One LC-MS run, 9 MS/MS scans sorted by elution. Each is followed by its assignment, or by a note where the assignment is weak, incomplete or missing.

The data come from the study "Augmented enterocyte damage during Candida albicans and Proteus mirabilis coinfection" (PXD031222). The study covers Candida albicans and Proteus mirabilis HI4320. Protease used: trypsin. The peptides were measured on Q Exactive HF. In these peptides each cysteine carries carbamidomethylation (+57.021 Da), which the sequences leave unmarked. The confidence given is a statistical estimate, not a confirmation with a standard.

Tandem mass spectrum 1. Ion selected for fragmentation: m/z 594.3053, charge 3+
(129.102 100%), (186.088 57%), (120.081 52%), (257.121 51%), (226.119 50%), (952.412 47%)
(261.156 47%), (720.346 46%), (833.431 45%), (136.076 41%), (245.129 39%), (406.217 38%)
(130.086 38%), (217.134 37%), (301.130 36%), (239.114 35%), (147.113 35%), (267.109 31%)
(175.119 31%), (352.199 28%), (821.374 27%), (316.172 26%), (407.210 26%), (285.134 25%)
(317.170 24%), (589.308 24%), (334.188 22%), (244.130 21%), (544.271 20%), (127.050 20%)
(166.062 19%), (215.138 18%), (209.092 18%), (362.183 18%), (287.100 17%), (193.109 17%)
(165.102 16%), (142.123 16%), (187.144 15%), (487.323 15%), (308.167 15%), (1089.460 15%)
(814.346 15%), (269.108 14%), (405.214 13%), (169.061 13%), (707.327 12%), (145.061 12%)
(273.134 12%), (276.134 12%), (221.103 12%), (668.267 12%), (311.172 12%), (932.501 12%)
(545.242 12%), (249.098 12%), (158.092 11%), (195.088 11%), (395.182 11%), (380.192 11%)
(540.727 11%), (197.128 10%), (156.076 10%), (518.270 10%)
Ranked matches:
#1 LTHFQSNAEHELINK	0.90
Modifications: none; Precursor error: +2.1 ppm; From protein: 3-dehydroquinate dehydratase (aroQ, B4EX28); Location: 49-63; Organism: Proteus mirabilis
Fragment assignments: 147.113 (y1), 261.156 (y2), 487.323 (y4), 215.138 (b2), 352.199 (b3), 129.102 (y1-H2O), 130.086 (y1-NH3), 244.130 (y2-NH3), 197.128 (b2-H2O), 334.188 (b3-H2O), 187.144 (a2), 120.081 (imm F)
Probable second peptide in the scan: ANAVIMATGGAGR (2+, m/z 594.81): 175.119 (y1), 186.088 (b2), 518.270 (y6), 589.308 (y7), 720.346 (y8), 833.431 (y9), 932.501 (y10)

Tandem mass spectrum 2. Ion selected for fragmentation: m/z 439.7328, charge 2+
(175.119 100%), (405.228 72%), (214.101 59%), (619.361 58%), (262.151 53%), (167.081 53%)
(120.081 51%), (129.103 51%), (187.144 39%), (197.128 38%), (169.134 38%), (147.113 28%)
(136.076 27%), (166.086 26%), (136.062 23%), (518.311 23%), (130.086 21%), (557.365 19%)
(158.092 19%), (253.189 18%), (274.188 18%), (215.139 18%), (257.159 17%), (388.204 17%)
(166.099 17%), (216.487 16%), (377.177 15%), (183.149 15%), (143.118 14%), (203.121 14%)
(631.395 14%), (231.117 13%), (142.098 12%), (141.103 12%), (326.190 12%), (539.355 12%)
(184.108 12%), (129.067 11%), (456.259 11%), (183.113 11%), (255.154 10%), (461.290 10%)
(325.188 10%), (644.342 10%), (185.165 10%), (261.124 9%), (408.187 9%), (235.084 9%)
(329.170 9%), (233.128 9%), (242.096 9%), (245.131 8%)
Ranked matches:
#1 QMTIMVR	0.99
Modifications: none; Precursor error: -0.4 ppm; From protein: Mechanosensing system component YbdG (PMI1704, B4EZ01); Location: 344-350; Organism: Proteus mirabilis
Fragment assignments: 175.119 (y1), 274.188 (y2), 405.228 (y3), 518.311 (y4), 619.361 (y5), 158.092 (y1-NH3), 257.159 (y2-NH3), 388.204 (y3-NH3), 242.096 (b2-H2O)

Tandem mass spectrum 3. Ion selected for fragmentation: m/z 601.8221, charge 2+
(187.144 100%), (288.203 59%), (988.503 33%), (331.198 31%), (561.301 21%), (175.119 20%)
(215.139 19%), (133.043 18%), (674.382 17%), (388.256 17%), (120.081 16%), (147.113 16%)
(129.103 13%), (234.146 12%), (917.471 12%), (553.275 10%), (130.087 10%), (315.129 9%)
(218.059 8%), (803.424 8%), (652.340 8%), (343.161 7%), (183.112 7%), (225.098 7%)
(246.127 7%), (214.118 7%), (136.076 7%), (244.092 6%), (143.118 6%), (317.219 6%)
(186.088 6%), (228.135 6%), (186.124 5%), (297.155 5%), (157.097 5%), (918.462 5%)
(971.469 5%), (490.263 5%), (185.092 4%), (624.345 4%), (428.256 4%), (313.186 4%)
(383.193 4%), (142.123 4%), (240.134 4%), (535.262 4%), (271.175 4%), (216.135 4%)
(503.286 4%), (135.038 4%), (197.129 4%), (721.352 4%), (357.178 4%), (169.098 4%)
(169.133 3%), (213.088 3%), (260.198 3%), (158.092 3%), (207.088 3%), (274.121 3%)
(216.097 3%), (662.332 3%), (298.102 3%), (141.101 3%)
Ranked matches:
#1 TIANEIASDLR	0.99
Modifications: none; Precursor error: -0.5 ppm; From protein: Colicin (PMIP30, B1VJ71); Location: 317-327; Organism: Proteus mirabilis
Fragment assignments: 175.119 (y1), 288.203 (y2), 490.263 (y4), 561.301 (y5), 674.382 (y6), 803.424 (y7), 917.471 (y8), 988.503 (y9), 215.139 (b2), 158.092 (y1-NH3), 271.175 (y2-NH3), 971.469 (y9-NH3), 197.129 (b2-H2O), 383.193 (b4-NH3), 187.144 (a2), 186.088 (internal AN), 216.097 (internal NE-CO), 244.092 (internal NE), 315.129 (internal ANE), 357.178 (internal NEI)

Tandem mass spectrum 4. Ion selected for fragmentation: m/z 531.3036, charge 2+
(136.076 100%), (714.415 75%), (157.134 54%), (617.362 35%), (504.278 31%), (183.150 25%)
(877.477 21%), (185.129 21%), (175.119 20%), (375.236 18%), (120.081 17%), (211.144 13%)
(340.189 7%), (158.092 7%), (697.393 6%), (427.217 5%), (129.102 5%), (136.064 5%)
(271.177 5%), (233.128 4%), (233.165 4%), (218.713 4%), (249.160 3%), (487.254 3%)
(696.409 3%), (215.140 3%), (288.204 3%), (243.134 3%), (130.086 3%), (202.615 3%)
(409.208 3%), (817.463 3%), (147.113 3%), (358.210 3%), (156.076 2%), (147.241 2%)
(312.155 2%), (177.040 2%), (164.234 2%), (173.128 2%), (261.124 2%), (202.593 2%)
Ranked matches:
#1 AIYPLESLR	0.99
Modifications: none; Precursor error: +0.9 ppm; From protein: Riboflavin biosynthesis protein RibD (ribD, B4EU18); Location: 232-240; Organism: Proteus mirabilis
Fragment assignments: 175.119 (y1), 288.204 (y2), 375.236 (y3), 504.278 (y4), 617.362 (y5), 714.415 (y6), 877.477 (y7), 185.129 (b2), 158.092 (y1-NH3), 271.177 (y2-NH3), 358.210 (y3-NH3), 487.254 (y4-NH3), 696.409 (y6-H2O), 697.393 (y6-NH3), 157.134 (a2), 183.150 (internal PL-CO), 211.144 (internal PL), 215.140 (internal LE-CO), 233.128 (internal YP-CO), 243.134 (internal LE), 261.124 (internal YP), 340.189 (internal PLE), 427.217 (internal PLES), 136.076 (imm Y)

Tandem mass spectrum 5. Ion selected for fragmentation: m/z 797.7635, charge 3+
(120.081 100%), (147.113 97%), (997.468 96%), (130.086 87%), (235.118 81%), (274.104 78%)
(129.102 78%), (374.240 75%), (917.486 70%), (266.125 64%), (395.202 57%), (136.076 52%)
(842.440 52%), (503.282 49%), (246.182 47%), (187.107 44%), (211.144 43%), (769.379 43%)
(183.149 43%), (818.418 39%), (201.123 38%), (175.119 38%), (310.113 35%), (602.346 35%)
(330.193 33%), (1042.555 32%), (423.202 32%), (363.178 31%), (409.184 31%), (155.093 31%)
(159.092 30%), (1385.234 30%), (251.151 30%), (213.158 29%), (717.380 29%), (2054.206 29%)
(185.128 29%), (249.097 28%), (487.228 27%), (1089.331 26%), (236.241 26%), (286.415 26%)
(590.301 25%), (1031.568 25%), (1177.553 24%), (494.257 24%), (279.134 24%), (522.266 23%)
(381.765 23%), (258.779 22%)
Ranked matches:
#1 LPHQNILHVGDHLVTDVEGAVK	0.90
Modifications: none; Precursor error: -0.8 ppm; From protein: Haloacid dehalogenase-like hydrolase (PMI3339, B4F1Y0); Location: 178-199; Organism: Proteus mirabilis
Fragment assignments: 147.113 (y1), 246.182 (y2), 374.240 (y4), 503.282 (y5), 602.346 (y6), 717.380 (y7), 818.418 (y8), 917.486 (y9), 211.144 (b2), 590.301 (b5), 129.102 (y1-H2O), 130.086 (y1-NH3), 330.193 (b3-H2O), 183.149 (a2), 310.113 (internal GDH), 363.178 (internal PHQ), 409.184 (internal HVGD)

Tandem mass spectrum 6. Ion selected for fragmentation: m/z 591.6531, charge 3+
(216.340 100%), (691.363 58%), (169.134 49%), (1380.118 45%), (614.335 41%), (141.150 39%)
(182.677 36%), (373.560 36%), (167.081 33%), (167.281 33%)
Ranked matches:
#1 LPQFAGIVNAAPNASFR	0.60
#2 another sequence or form	0.40
Fragment assignments: 691.363 (y6), 614.335 (b6)

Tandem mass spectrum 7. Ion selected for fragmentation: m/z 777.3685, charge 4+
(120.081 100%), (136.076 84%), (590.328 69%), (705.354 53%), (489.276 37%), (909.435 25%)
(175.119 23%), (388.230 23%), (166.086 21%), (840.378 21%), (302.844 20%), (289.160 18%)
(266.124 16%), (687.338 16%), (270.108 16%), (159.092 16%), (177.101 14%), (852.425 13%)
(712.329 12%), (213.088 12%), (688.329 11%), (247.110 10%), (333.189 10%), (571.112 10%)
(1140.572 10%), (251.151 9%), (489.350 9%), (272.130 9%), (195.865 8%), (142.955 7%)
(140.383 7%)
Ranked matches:
#1 VM(+15.99)WHAAQIAEAIHQYGPDYGFDTTVNR	0.90
Modifications: oxidation on M2; Precursor error: +1.5 ppm; From protein: Glutathione reductase (gor, B4EZ75); Location: 52-78; Organism: Proteus mirabilis
Fragment assignments: 175.119 (y1), 289.160 (y2), 388.230 (y3), 489.276 (y4), 590.328 (y5), 705.354 (y6), 852.425 (y7), 909.435 (y8), 247.110 (b2), 712.329 (b6), 840.378 (b7), 272.130 (y2-NH3), 687.338 (y6-H2O), 688.329 (y6-NH3), 213.088 (internal PD), 251.151 (internal IH), 266.124 (internal HQ), 270.108 (internal GPD), 120.081 (imm F), 136.076 (imm Y), 159.092 (imm W)

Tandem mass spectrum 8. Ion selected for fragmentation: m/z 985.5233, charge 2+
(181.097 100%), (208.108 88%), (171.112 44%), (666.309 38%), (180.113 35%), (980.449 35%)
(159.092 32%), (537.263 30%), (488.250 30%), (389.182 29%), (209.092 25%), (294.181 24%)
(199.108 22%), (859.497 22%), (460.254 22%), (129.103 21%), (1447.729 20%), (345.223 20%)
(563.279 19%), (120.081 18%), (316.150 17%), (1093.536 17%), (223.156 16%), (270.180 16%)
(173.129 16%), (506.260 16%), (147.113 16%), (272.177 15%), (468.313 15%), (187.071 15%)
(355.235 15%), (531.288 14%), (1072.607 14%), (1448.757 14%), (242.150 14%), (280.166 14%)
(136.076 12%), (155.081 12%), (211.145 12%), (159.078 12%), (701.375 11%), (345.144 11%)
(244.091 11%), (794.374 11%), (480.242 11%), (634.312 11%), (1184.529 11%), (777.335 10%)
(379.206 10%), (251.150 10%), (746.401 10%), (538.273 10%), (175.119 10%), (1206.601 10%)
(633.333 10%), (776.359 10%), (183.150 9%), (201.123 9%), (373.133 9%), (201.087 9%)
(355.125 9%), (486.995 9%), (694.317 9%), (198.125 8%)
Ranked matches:
#1 QPPTVGALLIWQEGGEFK	0.99
Modifications: none; Precursor error: +0.6 ppm; From protein: Bifunctional glutathionylspermidine synthetase/amidase [includes: glutathionylspermidine synthase and glutathionylspermidine amidase (gsp, B4EUC1); Location: 110-127; Organism: Proteus mirabilis
Fragment assignments: 147.113 (y1), 294.181 (y2), 480.242 (y4), 537.263 (y5), 666.309 (y6), 794.374 (y7), 980.449 (y8), 1093.536 (y9), 1206.601 (y10), 129.103 (y1-H2O), 776.359 (y7-H2O), 777.335 (y7-NH3), 538.273 (y9-H2O^2), 208.108 (b2-H2O), 209.092 (b2-NH3), 506.260 (b5-NH3), 563.279 (b6-NH3), 633.333 (b7-H2O), 634.312 (b7-NH3), 859.497 (b9-H2O), 198.125 (a2), 242.150 (internal GAL), 244.091 (internal EGG), 355.235 (internal GALL), 373.133 (internal EGGE), 120.081 (imm F), 159.092 (imm W)

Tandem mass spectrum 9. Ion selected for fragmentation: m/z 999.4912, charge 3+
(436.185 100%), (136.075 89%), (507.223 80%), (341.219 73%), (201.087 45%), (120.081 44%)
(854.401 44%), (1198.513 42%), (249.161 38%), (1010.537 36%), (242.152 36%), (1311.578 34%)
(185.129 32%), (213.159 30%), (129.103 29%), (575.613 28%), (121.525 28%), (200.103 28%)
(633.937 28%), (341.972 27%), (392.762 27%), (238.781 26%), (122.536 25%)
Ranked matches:
#1 VLQIEQEGLAELAQYINDDFSLACEK	0.90
Modifications: only the fixed ones; Precursor error: +1.1 ppm; From protein: Arabinose 5-phosphate isomerase (kdsD, B4EXK3); Location: 17-42; Organism: Proteus mirabilis
Fragment assignments: 436.185 (y3), 507.223 (y4), 854.401 (y7), 1198.513 (y10), 1311.578 (y11), 213.159 (b2), 341.219 (b3), 1010.537 (b9), 129.103 (y1-H2O), 185.129 (internal LA), 200.103 (internal AQ), 201.087 (internal AE), 120.081 (imm F), 136.075 (imm Y)